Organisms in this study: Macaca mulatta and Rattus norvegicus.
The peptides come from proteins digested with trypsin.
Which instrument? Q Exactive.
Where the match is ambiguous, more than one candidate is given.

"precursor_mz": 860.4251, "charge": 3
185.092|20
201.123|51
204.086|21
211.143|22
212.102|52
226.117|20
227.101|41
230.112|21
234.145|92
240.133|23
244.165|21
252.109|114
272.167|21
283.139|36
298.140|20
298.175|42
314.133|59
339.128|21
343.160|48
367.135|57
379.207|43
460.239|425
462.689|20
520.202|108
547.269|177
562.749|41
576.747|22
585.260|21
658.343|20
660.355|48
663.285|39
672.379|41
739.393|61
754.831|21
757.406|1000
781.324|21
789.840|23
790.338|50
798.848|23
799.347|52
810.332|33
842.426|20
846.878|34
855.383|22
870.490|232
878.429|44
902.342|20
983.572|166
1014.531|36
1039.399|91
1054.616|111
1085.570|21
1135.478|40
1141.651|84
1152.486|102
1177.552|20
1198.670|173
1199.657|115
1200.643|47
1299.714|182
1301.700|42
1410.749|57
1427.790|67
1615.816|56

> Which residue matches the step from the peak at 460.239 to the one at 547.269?
Here the gap is 87.030, a match for serine (S) with its residue mass of 87.032.

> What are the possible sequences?
HNDGKEENDIQTGSALLPLSPESK
Confidence in the match: secure, 99%

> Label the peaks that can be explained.
234.15 = y2; 460.24 = y4; 547.27 = y5; 660.36 = y6; 757.41 = y7; 379.21 = y7^2; 870.49 = y8; 983.57 = y9; 1054.62 = y10; 1141.65 = y11; 1198.67 = y12; 1299.71 = y13; 1427.79 = y14; 252.11 = b2; 367.14 = b3; 810.33 = b7; 462.69 = b8^2; 1039.40 = b9; 520.20 = b9^2; 1152.49 = b10; 576.75 = b10^2; 798.85 = b15^2; 855.38 = b16^2; 739.39 = y7-H2O; 1410.75 = y14-NH3; 663.29 = b6-H2O; 1135.48 = b10-NH3; 789.84 = b15-H2O^2; 790.34 = b15-NH3^2; 846.88 = b16-NH3^2; 185.09 = internal-SP; 201.12 = internal-LS; 211.14 = internal-LP; 212.10 = internal-QT-H2O; 227.10 = internal-PE; 230.11 = internal-QT; 298.18 = internal-PLS; 314.13 = internal-SPE; 343.16 = internal-NDI

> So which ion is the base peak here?
Peak at m/z 757.406, assigned y7: the last 7 residues (PLSPESK), charge 1+.